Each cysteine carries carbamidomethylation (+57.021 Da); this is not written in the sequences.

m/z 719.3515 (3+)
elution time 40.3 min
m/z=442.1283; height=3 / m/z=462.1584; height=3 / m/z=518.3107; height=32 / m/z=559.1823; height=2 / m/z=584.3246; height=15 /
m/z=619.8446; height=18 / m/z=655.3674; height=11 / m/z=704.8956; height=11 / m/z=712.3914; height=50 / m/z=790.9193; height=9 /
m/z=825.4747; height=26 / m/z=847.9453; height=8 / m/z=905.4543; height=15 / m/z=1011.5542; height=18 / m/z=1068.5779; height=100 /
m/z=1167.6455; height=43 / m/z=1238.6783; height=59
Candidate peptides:
1. AGSMDNGDGIAVGWLGHPVFR (very strong)
Modifications: none; Calculated monoisotopic mass: 2155.0269 Da; Mass error: +2.7 ppm; Share of listed intensity explained: 99%; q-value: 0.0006; From protein: Photosystem II CP47 reaction center protein (psbB, P56777); Residues whose order the peaks leave open: A1-M4, G7-D8, G9-I10, P18-R21
Labelled peaks: 518.3107 (y4) | 559.1823 (b6-NH3) | 584.3246 (y10^2+) | 619.8446 (y11^2+) | 655.3674 (y5) | 704.8956 (y13^2+) | 712.3914 (y6) | 790.9193 (y15^2+) | 825.4747 (y7) | 847.9453 (y16^2+) | 905.4543 (y17^2+) | 1011.5542 (y8) | 1068.5779 (y9) | 1167.6455 (y10) | 1238.6783 (y11)

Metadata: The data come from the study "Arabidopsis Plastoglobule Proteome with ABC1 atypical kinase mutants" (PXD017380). Species sampled: Arabidopsis thaliana. Recorded for this sample: strain: Col-0; time: 2.5 weeks growth; medium: soil, 16 hour photoperiod. The digesting enzyme was trypsin. The mass spectrometer was Q Exactive.